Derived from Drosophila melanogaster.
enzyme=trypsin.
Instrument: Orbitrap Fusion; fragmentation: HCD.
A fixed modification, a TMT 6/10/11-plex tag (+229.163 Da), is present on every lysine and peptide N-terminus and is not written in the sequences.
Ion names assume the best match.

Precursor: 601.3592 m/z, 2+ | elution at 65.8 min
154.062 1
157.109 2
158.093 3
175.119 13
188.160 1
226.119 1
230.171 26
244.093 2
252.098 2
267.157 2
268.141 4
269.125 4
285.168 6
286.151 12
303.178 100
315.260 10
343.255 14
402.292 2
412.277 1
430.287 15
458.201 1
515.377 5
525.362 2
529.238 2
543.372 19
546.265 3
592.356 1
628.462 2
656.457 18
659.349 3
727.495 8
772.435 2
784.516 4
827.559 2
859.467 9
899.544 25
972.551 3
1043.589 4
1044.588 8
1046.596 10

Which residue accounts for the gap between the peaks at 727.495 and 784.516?
Delta = 57.021; match: glycine (G) (residue mass 57.021).

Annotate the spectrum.
* 157.109 = y1-H2O
* 158.093 = y1-NH3
* 175.119 = y1
* 230.171 = tag ion
* 244.093 = DQ internal
* 285.168 = y2-H2O
* 286.151 = y2-NH3
* 303.178 = y2
* 315.260 = a1
* 343.255 = b1
* 402.292 = a2
* 412.277 = b2-H2O
* 430.287 = b2
* 458.201 = y4-NH3
* 515.377 = a3
* 525.362 = b3-H2O
* 529.238 = y5-NH3
* 543.372 = b3
* 546.265 = y5
* 592.356 = precursor-H2O++
* 628.462 = a4
* 656.457 = b4
* 659.349 = y6
* 727.495 = b5
* 772.435 = y7
* 784.516 = b6
* 859.467 = y8
* 899.544 = b7

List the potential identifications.
LSLLAGDQR [0.99]